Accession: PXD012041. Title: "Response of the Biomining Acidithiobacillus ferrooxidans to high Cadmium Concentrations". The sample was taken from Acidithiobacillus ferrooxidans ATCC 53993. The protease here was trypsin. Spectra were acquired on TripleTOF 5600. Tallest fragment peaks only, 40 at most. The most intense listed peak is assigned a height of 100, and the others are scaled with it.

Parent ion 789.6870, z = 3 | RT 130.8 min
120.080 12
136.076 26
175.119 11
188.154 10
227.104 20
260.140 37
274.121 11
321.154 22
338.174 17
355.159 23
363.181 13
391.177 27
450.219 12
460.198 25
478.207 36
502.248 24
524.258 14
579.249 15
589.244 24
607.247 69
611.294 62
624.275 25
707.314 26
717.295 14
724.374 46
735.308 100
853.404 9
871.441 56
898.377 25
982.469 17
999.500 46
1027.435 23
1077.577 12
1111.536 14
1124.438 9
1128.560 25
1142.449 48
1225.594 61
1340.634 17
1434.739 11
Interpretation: [iTRAQ4plex]-DMSEQYEDPEQFISWYR 0.99
Mods: an iTRAQ 4-plex tag on the N-terminus; Elemental formula: C103[13C]3H147N24[15N]O35S; Error: +4.6 ppm; Intensity explained: 88%; Backbone bonds with an ion: 15 of 16; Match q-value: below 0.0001; Protein match: Trigger factor (tig, B7J789); Protein's organism: Acidithiobacillus ferrooxidans; Measured neutral mass: 2366.039 Da
Peaks accounted for: y1+ = 175.119; y3+ = 524.258; y4+ = 611.294; y5+ = 724.374; y6+ = 871.441; y7+ = 999.500; y8+ = 1128.560; y9+ = 1225.594; y10+ = 1340.634; b1+ = 260.140; b2+ = 391.177; b3+ = 478.207; b4+ = 607.247; b5+ = 735.308; b6+ = 898.377; b7+ = 1027.435; b8+ = 1142.449; y2-NH3+ = 321.154; y7-NH3+ = 982.469; y8-NH3+ = 1111.536; b3-H2O+ = 460.198; b4-H2O+ = 589.244; b5-H2O+ = 717.295; b8-H2O+ = 1124.438; a2+ = 363.181; a3+ = 450.219; a5+ = 707.314; int(PE) = 227.104; int(PEQ) = 355.159; imm F = 120.080; imm Y = 136.076